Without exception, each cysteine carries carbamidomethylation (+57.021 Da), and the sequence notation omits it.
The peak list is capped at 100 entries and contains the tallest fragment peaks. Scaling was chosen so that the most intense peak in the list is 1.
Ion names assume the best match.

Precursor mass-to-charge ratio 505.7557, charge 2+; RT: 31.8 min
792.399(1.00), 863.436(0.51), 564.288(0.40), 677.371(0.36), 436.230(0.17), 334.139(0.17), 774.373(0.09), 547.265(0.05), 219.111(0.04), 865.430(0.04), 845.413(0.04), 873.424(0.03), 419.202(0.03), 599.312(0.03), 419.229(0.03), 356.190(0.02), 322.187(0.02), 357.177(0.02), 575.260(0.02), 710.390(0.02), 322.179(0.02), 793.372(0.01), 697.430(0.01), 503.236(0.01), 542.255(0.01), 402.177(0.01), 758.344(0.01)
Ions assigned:
b(2): 219.111
y(2): 322.187
b(3): 334.139
internal LQN: 356.190
internal DLQ: 357.177
y(3)-NH3: 419.202
y(3): 436.230
y(4)-NH3: 547.265
y(4): 564.288
y(5): 677.371
y(6): 792.399
y(7): 863.436
Top candidate: FADLQNFR (0.99)
Molecular formula: C46H67N13O13
Mass error: -1.3 ppm
Cleavages seen: 6 of 7
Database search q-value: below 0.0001
Protein match: Arginine--tRNA ligase (argS, B8H4W0)
Observed mass: 1009.497 Da

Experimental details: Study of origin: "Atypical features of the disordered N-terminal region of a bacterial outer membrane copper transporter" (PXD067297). The biological source of the sample is Caulobacter vibrioides NA1000. Sample details: strain: NA1000; medium: PYE. The enzyme used for digestion was trypsin. The data come from timsTOF Pro.